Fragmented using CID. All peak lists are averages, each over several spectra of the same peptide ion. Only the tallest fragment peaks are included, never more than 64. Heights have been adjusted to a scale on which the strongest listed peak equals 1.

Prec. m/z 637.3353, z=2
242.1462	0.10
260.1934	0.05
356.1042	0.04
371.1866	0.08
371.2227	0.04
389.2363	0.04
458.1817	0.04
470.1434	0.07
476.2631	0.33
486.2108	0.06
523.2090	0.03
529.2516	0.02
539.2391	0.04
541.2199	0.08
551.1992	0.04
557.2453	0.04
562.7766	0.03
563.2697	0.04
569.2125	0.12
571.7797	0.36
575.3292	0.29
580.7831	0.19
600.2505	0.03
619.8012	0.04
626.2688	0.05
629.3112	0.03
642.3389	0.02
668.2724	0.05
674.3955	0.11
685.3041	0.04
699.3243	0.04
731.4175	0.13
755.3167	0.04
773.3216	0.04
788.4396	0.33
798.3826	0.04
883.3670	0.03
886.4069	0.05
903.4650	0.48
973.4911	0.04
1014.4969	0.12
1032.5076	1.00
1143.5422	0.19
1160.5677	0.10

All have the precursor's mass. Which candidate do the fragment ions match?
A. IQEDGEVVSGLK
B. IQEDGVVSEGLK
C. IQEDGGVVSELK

IQEDGGVVSELK, candidate C. b and y ion matches: 11 for A, 11 for B and 17 for C.

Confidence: 0.99
Assignments:
260.19,y2
389.24,y3
476.26,y4
575.33,y5
674.40,y6
731.42,y7
788.44,y8
903.47,y9
1032.51,y10
1160.57,y11
580.78,y11++
242.15,b2
371.19,b3
486.21,b4
600.25,b6
699.32,b7
798.38,b8
371.22,y3-H2O
1143.54,y11-NH3
571.78,y11-H2O++